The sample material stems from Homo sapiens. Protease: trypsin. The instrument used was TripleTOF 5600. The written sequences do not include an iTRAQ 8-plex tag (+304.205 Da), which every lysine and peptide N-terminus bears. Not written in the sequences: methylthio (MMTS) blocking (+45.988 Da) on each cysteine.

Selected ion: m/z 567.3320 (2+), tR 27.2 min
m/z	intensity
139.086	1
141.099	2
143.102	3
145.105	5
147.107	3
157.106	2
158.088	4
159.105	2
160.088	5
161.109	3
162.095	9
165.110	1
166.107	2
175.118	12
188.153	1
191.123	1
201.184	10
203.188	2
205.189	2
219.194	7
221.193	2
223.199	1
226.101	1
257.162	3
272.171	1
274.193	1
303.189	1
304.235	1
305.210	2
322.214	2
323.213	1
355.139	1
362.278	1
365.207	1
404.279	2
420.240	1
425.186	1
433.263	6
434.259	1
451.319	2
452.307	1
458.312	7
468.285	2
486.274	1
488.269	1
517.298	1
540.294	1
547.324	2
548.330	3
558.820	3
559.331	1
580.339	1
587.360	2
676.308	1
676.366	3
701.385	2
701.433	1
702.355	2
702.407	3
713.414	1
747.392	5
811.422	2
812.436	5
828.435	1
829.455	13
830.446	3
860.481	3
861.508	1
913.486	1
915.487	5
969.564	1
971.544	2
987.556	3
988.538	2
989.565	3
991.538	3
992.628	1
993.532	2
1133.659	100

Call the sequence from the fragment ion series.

With a charge of 2+, the precursor at m/z 567.3320 amounts to 1132.649 Da as a neutral molecule.

y series (read from the C-terminus; start 19.018, water plus a proton):
y1 175.118: +156.100 = R
y2 274.193: +99.075 = V
y4 458.312: +184.119 = perhaps A + L/I (order unknown)
y5 587.360: +129.048 = E
y6 701.385: +114.025 = N
Whole peptide (MH+) minus the last y ion: 432.27 = Q with the terminal +304.21

b ions in order from the N-terminus, measured from a proton (1.007):
b1 433.263: +432.256 = Q with the terminal +304.21
b2 547.324: +114.061 = N
b3 676.366: +129.042 = E
b4 747.392: +71.026 = A
b5 860.481: +113.089 = L/I
The whole peptide (MH+ - H2O) lies 255.17 above the last b ion, matching perhaps R + V (order unknown)

QNEALVR matches; calculated mass 1132.651 Da. The mass differences alone cannot distinguish L from I.

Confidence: 0.99
Fragment annotation:
y1: 175.118
y2-17: 257.162
y2: 274.193
b1: 433.263
y4: 458.312
b2: 547.324
prec-17^2+: 558.820
y5: 587.360
b3: 676.366
y6: 701.385
b4: 747.392
b5: 860.481
prec: 1133.659